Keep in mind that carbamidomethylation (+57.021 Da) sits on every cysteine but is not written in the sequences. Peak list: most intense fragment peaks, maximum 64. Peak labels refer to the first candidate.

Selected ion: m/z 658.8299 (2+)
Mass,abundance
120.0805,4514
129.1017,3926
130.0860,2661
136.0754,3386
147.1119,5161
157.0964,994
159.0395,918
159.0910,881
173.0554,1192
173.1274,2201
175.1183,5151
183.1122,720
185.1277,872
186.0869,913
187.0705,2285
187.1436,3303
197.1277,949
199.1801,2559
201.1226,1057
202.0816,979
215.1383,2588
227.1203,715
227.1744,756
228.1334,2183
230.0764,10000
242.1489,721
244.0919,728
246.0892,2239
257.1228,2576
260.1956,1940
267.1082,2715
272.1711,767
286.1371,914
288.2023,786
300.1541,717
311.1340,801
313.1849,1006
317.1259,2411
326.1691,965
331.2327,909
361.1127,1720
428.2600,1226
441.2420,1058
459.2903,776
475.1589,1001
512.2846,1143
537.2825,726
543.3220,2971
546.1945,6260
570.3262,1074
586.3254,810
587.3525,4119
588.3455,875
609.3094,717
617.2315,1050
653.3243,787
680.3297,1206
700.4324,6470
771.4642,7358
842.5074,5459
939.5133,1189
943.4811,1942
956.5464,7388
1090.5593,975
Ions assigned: y1 at 147.1119, y2 at 260.1956, y3 at 331.2327, y4 at 459.2903, y5 at 587.3525, y6 at 700.4324, y7 at 771.4642, y8 at 842.5074, y9 at 956.5464, b1 at 159.0395, b2 at 230.0764, b3 at 361.1127, b4 at 475.1589, b5 at 546.1945, b6 at 617.2315, y1-H2O at 129.1017, y1-NH3 at 130.0860, y5-NH3 at 570.3262, y9-NH3 at 939.5133, a2 at 202.0816, internal AI at 185.1277, internal NA at 186.0869, internal IQ at 242.1489, internal MN at 246.0892, internal QQ at 257.1228, internal AIQ at 313.1849, internal AMN at 317.1259, internal AIQQ at 441.2420
Sequence: (+43.01)-DAMNAAIQQAIK (prob. 99%)
Precursor mass error: -7.7 ppm
Matched intensity: 59%
Source protein: Cytoplasmic 60S subunit biogenesis factor ZNF622 (ZNF622, Q969S3)
Measured neutral mass: 1315.645 Da

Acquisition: Derived from Homo sapiens. Recorded for this sample: run type: fraction series; strain: HEK293; material: cells; dose: 1 mg peptide; fraction: 01. Protease used: trypsin. For these spectra the fragmentation method was HCD.